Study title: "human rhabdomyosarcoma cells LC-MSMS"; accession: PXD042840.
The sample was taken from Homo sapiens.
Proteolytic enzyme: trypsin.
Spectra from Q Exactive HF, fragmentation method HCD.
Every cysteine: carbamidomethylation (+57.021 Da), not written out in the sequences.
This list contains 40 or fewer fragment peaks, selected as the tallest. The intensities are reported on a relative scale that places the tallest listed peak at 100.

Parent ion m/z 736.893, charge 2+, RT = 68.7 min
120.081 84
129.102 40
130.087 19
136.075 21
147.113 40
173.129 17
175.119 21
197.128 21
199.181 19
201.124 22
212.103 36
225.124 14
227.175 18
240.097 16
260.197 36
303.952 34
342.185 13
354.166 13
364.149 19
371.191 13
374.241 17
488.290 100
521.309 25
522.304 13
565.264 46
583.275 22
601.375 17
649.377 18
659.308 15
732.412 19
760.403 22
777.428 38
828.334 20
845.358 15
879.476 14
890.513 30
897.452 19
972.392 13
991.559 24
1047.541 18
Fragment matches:
m/z 147.11: y1 +K
m/z 260.20: y2 +I
m/z 374.24: y3 +N
m/z 521.31: y4 +F
m/z 777.43: y6 +QQ
m/z 890.51: y7 +L
m/z 991.56: y8 +T
m/z 225.12: b2 +[-17.0265]-QL
m/z 354.17: b3 +E
m/z 583.28: b5 +QT
m/z 129.10: y1-H2O
m/z 130.09: y1-NH3
m/z 760.40: y6-NH3
m/z 565.26: b5-H2O
m/z 197.13: a2
m/z 371.19: int LEQ
m/z 120.08: Imm-F
Leading candidate: [-17.0265]-QLEQTLQQFNIK
Confidence in the match: 0.99
Chemical formula: C66H105N17O21
Intensity explained: 49%
Backbone bonds with an ion: 9 of 11
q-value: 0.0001
From protein: Arfaptin-2 (ARFIP2, P53365)
Taxon: Homo sapiens